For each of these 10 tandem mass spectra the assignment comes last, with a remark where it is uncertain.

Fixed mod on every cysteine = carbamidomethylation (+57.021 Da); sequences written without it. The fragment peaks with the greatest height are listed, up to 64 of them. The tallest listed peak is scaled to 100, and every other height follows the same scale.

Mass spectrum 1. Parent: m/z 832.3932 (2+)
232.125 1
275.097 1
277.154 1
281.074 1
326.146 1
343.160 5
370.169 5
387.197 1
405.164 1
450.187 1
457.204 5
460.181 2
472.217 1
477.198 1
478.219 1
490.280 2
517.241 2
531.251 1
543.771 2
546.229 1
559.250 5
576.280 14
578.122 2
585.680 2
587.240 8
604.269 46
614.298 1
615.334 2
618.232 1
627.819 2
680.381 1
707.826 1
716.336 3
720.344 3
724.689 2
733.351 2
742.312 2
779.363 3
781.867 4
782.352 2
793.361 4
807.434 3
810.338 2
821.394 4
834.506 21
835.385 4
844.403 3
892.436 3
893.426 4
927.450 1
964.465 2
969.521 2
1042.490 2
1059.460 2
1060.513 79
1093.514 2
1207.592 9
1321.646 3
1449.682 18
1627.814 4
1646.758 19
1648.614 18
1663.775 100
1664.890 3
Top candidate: DVQNFPAATDEK(hib)DK, 0.75; alternatively DVQNFPAATDEKDK(hib), 0.15
Taxon: Mus musculus
What each peak is, taking the likeliest candidate: {"1663.775": "precursor", "1060.513": "y9", "604.269": "b5", "1449.682": "y12", "576.280": "a5", "1207.592": "y10", "587.240": "b5-NH3", "457.204": "b4", "343.160": "b3", "821.394": "y6", "716.336": "y12-H2O^2", "1321.646": "y11", "892.436": "y7", "720.344": "y5", "1042.490": "y9-H2O", "1059.460": "b10"}

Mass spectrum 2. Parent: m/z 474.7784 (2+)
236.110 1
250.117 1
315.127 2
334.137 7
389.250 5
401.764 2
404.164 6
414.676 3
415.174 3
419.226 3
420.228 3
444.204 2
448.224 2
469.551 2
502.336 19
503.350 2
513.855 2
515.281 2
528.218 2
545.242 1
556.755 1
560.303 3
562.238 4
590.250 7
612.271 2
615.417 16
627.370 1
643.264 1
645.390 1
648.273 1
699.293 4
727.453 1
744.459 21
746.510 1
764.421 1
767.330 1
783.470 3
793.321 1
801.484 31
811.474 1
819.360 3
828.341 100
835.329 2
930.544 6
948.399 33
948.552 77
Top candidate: FGEILK(hib)R, 0.90
PTMs: hydroxyisobutyrylation on K6
Theoretical neutral mass: 947.5440 Da
Taxon: Mus musculus
What each peak is: {"948.552": "precursor", "801.484": "y6", "744.459": "y5", "502.336": "y3", "615.417": "y4", "334.137": "b3", "389.250": "y2", "783.470": "y6-H2O", "560.303": "b5"}

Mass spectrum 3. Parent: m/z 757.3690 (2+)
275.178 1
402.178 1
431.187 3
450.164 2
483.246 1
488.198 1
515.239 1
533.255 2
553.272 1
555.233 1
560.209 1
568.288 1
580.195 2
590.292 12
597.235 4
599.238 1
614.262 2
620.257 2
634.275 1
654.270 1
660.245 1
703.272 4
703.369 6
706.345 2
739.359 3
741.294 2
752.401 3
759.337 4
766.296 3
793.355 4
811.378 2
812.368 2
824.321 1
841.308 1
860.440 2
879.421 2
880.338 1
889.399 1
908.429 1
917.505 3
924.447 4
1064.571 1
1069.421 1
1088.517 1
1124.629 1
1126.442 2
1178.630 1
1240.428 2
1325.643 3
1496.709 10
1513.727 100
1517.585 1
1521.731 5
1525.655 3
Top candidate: STM(ox)NFK(hib)IGGATER, 0.90
PTMs: oxidation on M3 and hydroxyisobutyrylation on K6
Theoretical neutral mass: 1512.7242 Da
Taxon: Mus musculus
What each peak is: {"1513.727": "precursor", "590.292": "y6", "703.369": "y7", "793.355": "b6-H2O", "924.447": "b7", "597.235": "b5", "917.505": "y8", "1325.643": "y11", "811.378": "b6", "450.164": "b4", "1064.571": "y9", "1178.630": "y10"}

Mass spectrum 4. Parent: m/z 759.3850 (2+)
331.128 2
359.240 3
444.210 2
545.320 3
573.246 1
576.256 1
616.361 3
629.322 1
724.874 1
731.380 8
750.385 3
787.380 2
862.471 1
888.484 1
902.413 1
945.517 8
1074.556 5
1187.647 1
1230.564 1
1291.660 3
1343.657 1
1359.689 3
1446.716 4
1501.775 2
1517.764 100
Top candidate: ASGDLEK(hib)DAWAIR, 0.90
PTMs: hydroxyisobutyrylation on K7
Theoretical neutral mass: 1516.7522 Da
Taxon: Mus musculus
Cleavage: one end was not made by the enzyme
What each peak is: {"1517.764": "precursor", "731.380": "y6", "945.517": "y7", "1074.556": "y8", "1446.716": "y12", "545.320": "y4", "616.361": "y5", "1359.689": "y11", "359.240": "y3", "750.385": "precursor-H2O^2", "444.210": "b5", "331.128": "b4", "787.380": "b7", "1343.657": "b12", "902.413": "b8", "1187.647": "y9", "1230.564": "b11", "573.246": "b6"}

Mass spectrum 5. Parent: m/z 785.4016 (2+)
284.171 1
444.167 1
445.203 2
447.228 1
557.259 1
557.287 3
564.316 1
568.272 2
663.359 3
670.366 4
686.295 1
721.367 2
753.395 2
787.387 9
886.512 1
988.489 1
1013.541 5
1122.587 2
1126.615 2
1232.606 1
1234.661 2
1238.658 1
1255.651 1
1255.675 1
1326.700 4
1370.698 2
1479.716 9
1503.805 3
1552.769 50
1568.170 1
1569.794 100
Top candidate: QADEIEK(hib)ILCHK, 0.40; alternatively something unlisted, 0.60
What each peak is: {"1569.794": "precursor", "1013.541": "y7", "670.366": "y5", "557.287": "y4", "1126.615": "b9", "1370.698": "y10", "721.367": "y11^2", "1238.658": "y9-NH3", "1255.675": "y9", "284.171": "y2", "557.259": "b5", "686.295": "b6", "444.167": "b4"}

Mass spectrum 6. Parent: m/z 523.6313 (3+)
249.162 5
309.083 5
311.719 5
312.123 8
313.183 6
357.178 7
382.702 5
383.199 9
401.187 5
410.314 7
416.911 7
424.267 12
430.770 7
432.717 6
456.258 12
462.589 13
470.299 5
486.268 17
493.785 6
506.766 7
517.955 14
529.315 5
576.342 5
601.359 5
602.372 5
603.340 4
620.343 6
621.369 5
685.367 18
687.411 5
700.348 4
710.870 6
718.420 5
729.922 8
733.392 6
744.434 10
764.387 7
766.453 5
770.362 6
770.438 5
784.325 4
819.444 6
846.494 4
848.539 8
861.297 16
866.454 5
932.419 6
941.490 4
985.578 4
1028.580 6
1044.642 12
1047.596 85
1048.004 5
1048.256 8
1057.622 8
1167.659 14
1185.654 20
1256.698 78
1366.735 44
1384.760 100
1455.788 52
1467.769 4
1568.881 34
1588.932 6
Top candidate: LAQAEAAGLHK(hib)VFK, 0.35; alternatively something unlisted, 0.65
What each peak is: {"1384.760": "y12", "1256.698": "y11", "1455.788": "y13", "1366.735": "y12-H2O", "1568.881": "precursor", "1185.654": "y10", "1167.659": "y10-H2O", "517.955": "precursor-NH3^3", "744.434": "y5", "620.343": "y11-NH3^2", "313.183": "b3", "985.578": "y8"}

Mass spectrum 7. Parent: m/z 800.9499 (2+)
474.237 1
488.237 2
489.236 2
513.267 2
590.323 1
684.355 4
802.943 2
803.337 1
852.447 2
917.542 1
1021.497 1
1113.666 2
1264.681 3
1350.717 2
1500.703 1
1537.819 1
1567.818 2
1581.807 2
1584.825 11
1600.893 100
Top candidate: K(hib)YNALKIPVPEDK, 0.25; alternatively KYNALK(hib)IPVPEDK, 0.10; alternatively something unlisted, 0.65
What each peak is, taking the likeliest candidate: {"1600.893": "precursor", "684.355": "y6", "488.237": "y4", "1113.666": "b9", "474.237": "b3-H2O", "917.542": "b7"}

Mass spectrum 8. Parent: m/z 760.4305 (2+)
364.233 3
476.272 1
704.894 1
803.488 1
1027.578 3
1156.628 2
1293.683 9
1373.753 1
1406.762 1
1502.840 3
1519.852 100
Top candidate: LLHESHLK(hib)DLTK, 0.85; alternatively something unlisted, 0.15
PTMs: hydroxyisobutyrylation on K8
Theoretical neutral mass: 1518.8406 Da
Taxon: Mus musculus
What each peak is: {"1519.852": "precursor", "1293.683": "y10", "1027.578": "y8", "364.233": "b3", "1156.628": "y9", "803.488": "y6", "1373.753": "b11", "1406.762": "y11", "476.272": "y4"}

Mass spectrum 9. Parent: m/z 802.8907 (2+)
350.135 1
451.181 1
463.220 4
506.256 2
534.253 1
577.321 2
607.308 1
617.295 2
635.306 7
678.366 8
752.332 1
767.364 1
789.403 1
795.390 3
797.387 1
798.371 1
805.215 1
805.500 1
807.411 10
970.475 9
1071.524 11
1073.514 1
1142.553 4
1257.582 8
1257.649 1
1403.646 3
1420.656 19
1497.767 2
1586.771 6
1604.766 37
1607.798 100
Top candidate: ALYDATYETK(hib)ESK, 0.90
PTMs: hydroxyisobutyrylation on K10
Theoretical neutral mass: 1603.7617 Da
Cleavage: one end was not made by the enzyme
What each peak is: {"1604.766": "precursor", "1420.656": "y11", "1071.524": "y8", "807.411": "y6", "970.475": "y7", "1257.582": "y10", "678.366": "y5", "635.306": "b6", "463.220": "b4", "1142.553": "y9", "1403.646": "y11-NH3", "577.321": "y4", "617.295": "b6-H2O", "767.364": "y12^2", "798.371": "b7", "534.253": "b5", "350.135": "internal YDA", "607.308": "a6", "789.403": "y6-H2O", "451.181": "internal YDAT"}

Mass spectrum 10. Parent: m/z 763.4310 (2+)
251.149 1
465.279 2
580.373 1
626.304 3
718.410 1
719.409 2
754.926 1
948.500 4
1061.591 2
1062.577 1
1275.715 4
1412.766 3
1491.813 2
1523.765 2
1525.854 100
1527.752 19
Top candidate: LHK(hib)LETLTASQAK, 0.40; alternatively something unlisted, 0.60
What each peak is: {"1525.854": "precursor", "1275.715": "y11", "948.500": "y9", "1412.766": "y12", "1061.591": "y10", "465.279": "b3", "754.926": "precursor-NH3^2", "251.149": "b2", "718.410": "y7"}

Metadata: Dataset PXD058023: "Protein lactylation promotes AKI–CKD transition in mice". Material from Mus musculus was analysed. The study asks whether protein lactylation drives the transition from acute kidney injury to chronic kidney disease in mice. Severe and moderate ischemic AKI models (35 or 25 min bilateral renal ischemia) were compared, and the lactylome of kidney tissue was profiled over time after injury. Proteins were digested with trypsin. These spectra were measured on timsTOF Pro. Processing: isotope clusters collapsed and converted to charge 1; other peaks left as measured.